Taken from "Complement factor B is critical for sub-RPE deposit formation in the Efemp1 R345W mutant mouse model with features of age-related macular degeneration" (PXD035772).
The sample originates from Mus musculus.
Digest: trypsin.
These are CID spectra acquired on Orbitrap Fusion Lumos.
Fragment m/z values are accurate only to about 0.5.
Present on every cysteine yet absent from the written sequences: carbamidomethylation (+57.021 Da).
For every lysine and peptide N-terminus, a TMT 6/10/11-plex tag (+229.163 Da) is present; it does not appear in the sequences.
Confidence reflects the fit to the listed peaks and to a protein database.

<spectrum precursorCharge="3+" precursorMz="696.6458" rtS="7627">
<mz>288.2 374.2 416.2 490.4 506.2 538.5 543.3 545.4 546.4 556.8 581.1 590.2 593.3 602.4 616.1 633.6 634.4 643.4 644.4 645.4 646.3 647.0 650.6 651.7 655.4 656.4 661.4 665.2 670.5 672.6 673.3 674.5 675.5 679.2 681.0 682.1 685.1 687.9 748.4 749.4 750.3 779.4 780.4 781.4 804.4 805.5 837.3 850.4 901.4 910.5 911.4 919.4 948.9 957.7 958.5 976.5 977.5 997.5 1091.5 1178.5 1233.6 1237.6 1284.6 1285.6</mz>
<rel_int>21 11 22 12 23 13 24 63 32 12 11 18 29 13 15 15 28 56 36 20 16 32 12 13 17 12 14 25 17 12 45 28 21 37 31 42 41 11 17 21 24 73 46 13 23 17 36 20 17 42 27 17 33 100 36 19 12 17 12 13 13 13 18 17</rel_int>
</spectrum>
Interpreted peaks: {"y(2)": 288.2, "y(3)": 416.2, "y(4)": 545.4, "y(5)": 673.3, "y(6)": 804.4, "y(7)": 919.4, "y(8)": 976.5, "y(9)": 1091.5, "y(10)": 1178.5, "y(13)++": 748.4, "b(3)": 593.3, "b(5)": 779.4, "b(6)": 910.5, "b(7)": 997.5, "b(8)++": 556.8, "b(10)": 1284.6, "b(13)++": 837.3, "b(15)++": 957.7, "y(11)++ or y(5)-H2O": 655.4, "b(5) M+1": 780.4, "b(6) M+1": 911.4, "y(8) M+1": 977.5, "b(10) M+1": 1285.6}
Shortlist:
1) DTFGEMSDGDMQEQLR [confident, 99%]
Monoisotopic mass: 2086.9139 Da
Intensity explained: 44%
Bonds covered: 12 of 15
Protein match: Matrix-remodeling-associated protein 7 (Mxra7, Q9CZH7)
Taxon: Mus musculus
Stretches of unproven order: D1-F3, G4-E5